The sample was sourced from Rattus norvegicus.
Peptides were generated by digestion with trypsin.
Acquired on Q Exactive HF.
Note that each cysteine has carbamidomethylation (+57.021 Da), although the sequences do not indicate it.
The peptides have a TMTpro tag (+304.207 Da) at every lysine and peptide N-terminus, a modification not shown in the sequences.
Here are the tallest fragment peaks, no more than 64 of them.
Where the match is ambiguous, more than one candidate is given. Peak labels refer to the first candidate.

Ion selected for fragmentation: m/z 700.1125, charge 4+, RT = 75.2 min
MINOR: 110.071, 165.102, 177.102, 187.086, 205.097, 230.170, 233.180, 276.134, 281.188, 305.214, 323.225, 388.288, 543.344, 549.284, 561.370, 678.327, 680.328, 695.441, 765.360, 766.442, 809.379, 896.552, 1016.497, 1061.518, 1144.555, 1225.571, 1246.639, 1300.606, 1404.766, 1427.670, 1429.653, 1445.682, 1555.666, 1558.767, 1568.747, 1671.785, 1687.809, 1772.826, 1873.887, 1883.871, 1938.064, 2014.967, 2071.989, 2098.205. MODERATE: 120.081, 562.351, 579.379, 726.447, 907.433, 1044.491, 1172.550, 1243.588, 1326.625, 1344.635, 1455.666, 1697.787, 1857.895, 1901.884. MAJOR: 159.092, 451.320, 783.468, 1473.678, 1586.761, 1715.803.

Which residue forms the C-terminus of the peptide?
It is lysine (K).

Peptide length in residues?
19 amino acid residues.

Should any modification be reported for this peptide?
No.

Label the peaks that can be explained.
451.320  y1
579.379  y2
726.447  y3
783.468  y4
896.552  y5
549.284  b2
678.327  b3
765.360  b4
907.433  b6
1044.491  b7
1172.550  b8
1243.588  b9
1344.635  b10
1473.678  b11
1586.761  b12
1715.803  b13
1901.884  b14
2014.967  b15
2071.989  b16
561.370  y2-18
562.351  y2-17
766.442  y4-17
1225.571  b9-18
1326.625  b10-18
1455.666  b11-18
1568.747  b12-18
1697.787  b13-18
1883.871  b14-18
1016.497  a7
1144.555  a8
1445.682  a11
1558.767  a12
1687.809  a13
1873.887  a14
177.102  internal GF-28
205.097  internal GF
276.134  internal FQ
110.071  imm. H
120.081  imm. F
159.092  imm. W
305.214  cleaved tag

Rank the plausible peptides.
#1 EDESAAHQATEIEWLGFQK (confidence 99%)

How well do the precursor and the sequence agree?
The computed m/z is 700.1127; the error is therefore -0.2 ppm.